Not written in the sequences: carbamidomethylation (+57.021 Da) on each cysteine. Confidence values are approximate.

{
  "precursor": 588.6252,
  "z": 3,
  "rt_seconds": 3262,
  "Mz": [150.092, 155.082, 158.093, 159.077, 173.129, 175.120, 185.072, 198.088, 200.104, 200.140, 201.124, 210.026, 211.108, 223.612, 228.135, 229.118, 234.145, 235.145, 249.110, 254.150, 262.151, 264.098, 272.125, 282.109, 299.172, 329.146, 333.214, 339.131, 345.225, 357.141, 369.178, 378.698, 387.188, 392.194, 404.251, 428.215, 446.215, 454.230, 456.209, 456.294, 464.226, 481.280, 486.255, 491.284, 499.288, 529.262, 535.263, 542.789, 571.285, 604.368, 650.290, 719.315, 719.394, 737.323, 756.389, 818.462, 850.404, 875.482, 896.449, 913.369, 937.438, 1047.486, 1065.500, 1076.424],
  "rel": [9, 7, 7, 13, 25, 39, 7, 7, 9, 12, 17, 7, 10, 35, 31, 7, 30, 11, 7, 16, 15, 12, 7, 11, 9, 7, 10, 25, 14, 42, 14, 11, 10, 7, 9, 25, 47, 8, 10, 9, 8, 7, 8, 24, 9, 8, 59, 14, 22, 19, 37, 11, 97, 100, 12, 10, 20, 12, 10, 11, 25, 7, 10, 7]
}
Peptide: VQASLAEGASLSDAW[+15.9949]SR
Confidence in the match: 0.90
Lower-ranked matches: none in contention
Modified residues: oxidation on W15
Monoisotopic mass: 1762.8486 Da
Precursor mass error: +2.9 ppm
Explained intensity: 53%
Backbone bonds with an ion: 13 of 16
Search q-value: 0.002
Source protein: Photosystem II CP47 reaction center protein (psbB, P37255)
Taxon: Chlamydomonas reinhardtii
Neutral mass: 1762.854 Da
Assigned peaks: y1 = 175.120, y2 = 262.151, y3 = 464.226, y4 = 535.263, y5 = 650.290, y6 = 737.323, y7 = 850.404, y8 = 937.438, y10 = 1065.500, b2 = 228.135, b3 = 299.172, b5 = 499.288, b8 = 756.389, y1-NH3 = 158.093, y3-H2O = 446.215, y3-H2O 2+ = 223.612, y6-H2O = 719.315, y10-H2O = 1047.486, b2-NH3 = 211.108, b4-NH3 = 369.178, b5-H2O = 481.280, b10-H2O = 896.449, a2 = 200.140, int. AS = 159.077, int. SL-CO = 173.129, int. QA = 200.104, int. SL = 201.124, int. AEGA = 329.146, int. LSDA = 387.188

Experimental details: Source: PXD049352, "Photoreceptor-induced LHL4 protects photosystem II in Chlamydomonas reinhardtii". The sample under study is from Chlamydomonas reinhardtii. Mildly lysed cells crosslinked with DMTMM, thylakoids purified and separated by BN-PAGE; LHL4 bands excised, re-crosslinked, in-gel digested; 180 min LC gradient, Orbitrap Exploris 480, stepped HCD, charge 3-8. Enzymatic digestion was performed using trypsin. These spectra were measured on Orbitrap Exploris 480.